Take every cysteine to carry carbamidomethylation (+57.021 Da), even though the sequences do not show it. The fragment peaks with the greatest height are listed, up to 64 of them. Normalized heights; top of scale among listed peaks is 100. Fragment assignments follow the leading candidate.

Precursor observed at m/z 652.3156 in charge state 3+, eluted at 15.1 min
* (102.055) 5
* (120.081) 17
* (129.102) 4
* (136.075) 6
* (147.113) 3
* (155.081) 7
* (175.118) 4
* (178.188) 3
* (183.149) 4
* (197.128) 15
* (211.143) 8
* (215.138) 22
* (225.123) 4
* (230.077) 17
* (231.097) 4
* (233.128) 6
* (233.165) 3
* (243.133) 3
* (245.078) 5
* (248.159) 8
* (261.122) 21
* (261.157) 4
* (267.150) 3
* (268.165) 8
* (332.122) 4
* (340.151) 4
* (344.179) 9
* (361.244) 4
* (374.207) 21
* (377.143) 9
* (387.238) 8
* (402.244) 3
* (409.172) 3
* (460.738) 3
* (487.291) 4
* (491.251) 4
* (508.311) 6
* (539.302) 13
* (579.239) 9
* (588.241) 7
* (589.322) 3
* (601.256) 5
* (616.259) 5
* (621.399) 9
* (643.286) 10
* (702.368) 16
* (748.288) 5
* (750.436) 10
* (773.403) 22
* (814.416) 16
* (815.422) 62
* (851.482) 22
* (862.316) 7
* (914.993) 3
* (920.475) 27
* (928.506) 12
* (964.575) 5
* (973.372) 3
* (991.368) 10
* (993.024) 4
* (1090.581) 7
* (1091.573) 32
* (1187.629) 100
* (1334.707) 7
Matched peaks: 147.113 y(1) +K | 248.159 y(2) +T | 361.244 y(3) +I | 508.311 y(4) +F | 621.399 y(5) +L | 750.436 y(6) +E | 851.482 y(7) +T | 964.575 y(8) +L | 616.259 b(5) | 862.316 b(7) +MD | 991.368 b(8) +E | 129.102 y(1)-H2O | 973.372 b(8)-H2O | 102.055 immonium E | 120.081 immonium F
Ranking:
1) NEKDEMDELTELFITK	99%
Modifications: none | Chemical formula: C84H135N19O32S | Monoisotopic mass: 1953.9241 Da | Explained intensity: 17% | Bonds covered: 10 of 15 | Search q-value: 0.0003

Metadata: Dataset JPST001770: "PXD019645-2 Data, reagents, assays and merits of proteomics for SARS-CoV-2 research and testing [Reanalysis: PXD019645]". Digestion: trypsin. Instrument | Orbitrap Fusion Lumos.